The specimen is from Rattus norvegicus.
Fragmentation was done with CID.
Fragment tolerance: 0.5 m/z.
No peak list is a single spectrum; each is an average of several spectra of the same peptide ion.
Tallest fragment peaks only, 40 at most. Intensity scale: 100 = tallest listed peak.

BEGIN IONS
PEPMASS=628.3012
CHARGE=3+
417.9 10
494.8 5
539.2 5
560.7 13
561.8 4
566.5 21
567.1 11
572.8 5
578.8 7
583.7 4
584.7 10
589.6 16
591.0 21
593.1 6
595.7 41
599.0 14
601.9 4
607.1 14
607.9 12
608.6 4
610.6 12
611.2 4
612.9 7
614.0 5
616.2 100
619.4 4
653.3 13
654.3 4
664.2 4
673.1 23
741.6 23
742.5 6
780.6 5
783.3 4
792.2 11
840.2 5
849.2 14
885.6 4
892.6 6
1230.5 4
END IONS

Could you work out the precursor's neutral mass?
Neutral mass: 1881.882 Da; formula: (m/z − 1.00728) × 3.

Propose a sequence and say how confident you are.
VSNTHNPPSDRDKESSI
Est. probability: 99%
Could also be: none

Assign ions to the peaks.
y(7)++ 417.9, y(13)+++ 494.8, b(5) 539.2, y(15)+++ 566.5, y(10)++ 567.1, b(16)+++ 584.7, y(16)+++ 595.7, y(11)-H2O++ or y(11)-NH3++ 607.1, y(11)++ 616.2, b(6) 653.3, b(6) isotope 654.3, y(12)++ 673.1, y(13)++ 741.6, y(14)++ 792.2, y(15)++ 849.2, y(16)++ 892.6, y(11) 1230.5

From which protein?
Monocarboxylate transporter 2 (Slc16a7, Q63344), residues 473 to 489.

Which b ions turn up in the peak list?
b5, b6 and b16.

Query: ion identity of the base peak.
m/z 616.2: y(11)++, the last 11 residues (PPSDRDKESSI), charge 2+.